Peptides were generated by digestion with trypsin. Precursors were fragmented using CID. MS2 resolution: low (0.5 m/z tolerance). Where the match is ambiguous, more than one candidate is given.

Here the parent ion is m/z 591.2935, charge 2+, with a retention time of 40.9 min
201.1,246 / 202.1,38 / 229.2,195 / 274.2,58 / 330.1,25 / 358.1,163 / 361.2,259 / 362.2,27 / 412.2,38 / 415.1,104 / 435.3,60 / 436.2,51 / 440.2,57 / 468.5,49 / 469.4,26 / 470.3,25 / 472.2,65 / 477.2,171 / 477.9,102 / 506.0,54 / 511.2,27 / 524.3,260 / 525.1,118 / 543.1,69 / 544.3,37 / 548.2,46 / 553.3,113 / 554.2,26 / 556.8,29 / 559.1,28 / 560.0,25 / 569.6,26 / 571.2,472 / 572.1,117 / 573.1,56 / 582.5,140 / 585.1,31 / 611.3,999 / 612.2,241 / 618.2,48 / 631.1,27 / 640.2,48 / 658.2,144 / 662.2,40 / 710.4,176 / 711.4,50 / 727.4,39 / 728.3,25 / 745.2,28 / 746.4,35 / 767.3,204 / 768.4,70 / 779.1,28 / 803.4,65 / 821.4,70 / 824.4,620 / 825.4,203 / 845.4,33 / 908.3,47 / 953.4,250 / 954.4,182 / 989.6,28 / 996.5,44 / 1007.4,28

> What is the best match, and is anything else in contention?
DLEGGVSYSVR [firm]

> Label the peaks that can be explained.
- a2, 201.1
- b2, 229.2
- y2, 274.2
- a3, 330.1
- b3, 358.1
- y3, 361.2
- y3 13C, 362.2
- b4, 415.1
- b5, 472.2
- y9 2+, 477.2
- y4, 524.3
- y4 13C, 525.1
- b6-H2O, 553.3
- b6-H2O 13C, 554.2
- b6, 571.2
- b6 13C, 572.1
- precursor-H2O 2+, 582.5
- y5, 611.3
- y5 13C, 612.2
- b7-H2O, 640.2
- b7, 658.2
- y6, 710.4
- y6 13C, 711.4
- y7, 767.3
- y7 13C, 768.4
- b8-H2O, 803.4
- b8, 821.4
- y8, 824.4
- y8 13C, 825.4
- y9, 953.4
- y9 13C, 954.4
- b10, 1007.4

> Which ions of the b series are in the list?
b2, b3, b4, b5, b6, b7, b8 and b10.

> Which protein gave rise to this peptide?
Collagen alpha-1(VII) chain (Col7a1, Q63870), residues 834 to 844.

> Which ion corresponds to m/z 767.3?
m/z 767.3, ion y7, the last 7 residues (GVSYSVR), charge 1+.